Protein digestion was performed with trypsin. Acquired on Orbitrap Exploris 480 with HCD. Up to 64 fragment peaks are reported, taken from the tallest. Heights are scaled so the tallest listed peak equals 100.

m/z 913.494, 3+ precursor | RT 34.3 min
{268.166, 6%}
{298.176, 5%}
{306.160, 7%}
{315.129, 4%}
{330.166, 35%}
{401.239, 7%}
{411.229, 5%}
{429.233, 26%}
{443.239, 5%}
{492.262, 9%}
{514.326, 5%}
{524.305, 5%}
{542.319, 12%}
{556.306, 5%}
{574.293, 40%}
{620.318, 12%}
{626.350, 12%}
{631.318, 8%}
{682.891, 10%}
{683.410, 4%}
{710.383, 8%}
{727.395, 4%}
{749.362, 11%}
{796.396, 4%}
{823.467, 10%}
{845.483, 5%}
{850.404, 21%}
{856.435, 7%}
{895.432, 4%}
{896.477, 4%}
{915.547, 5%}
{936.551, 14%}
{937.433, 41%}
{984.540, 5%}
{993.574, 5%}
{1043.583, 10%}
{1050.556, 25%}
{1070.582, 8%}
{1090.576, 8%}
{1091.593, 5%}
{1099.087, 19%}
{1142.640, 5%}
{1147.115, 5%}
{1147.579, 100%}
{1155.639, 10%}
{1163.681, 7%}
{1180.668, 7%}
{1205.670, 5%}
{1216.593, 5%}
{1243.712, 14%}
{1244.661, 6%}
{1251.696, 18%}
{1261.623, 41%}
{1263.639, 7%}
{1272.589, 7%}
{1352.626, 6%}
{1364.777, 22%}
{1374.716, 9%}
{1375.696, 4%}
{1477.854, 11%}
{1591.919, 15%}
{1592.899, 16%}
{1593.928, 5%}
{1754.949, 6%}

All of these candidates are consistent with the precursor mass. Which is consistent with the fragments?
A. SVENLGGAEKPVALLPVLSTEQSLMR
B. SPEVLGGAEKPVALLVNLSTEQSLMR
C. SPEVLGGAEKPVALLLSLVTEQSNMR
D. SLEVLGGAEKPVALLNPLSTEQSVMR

D = SLEVLGGAEKPVALLNPLSTEQSVMR. Match counts for b and y ions: 1 for A, 1 for B, 1 for C and 28 for D.

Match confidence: 0.99
Annotation:
1147.579: y10
937.433: y8
1261.623: y11
574.293: y10++
330.166: b3
429.233: b4
1364.777: b14
850.404: y7
1099.087: y21++
1251.696: b13
1591.919: b16
542.319: b5
620.318: y5
626.350: b13++
1477.854: b15
749.362: y6
682.891: b14++
1155.639: y22++
492.262: y4
1374.716: y12
1090.576: y21-NH3++
1070.582: y20++
631.318: y11++
306.160: y2
1180.668: b12
856.435: b9
401.239: a4
1754.949: y16
268.166: int(PVA)
514.326: a5
984.540: b10
298.176: int(PLS)
411.229: b4-H2O
524.305: b5-H2O
1147.115: y22-NH3++
727.395: b8
315.129: int(GGAE)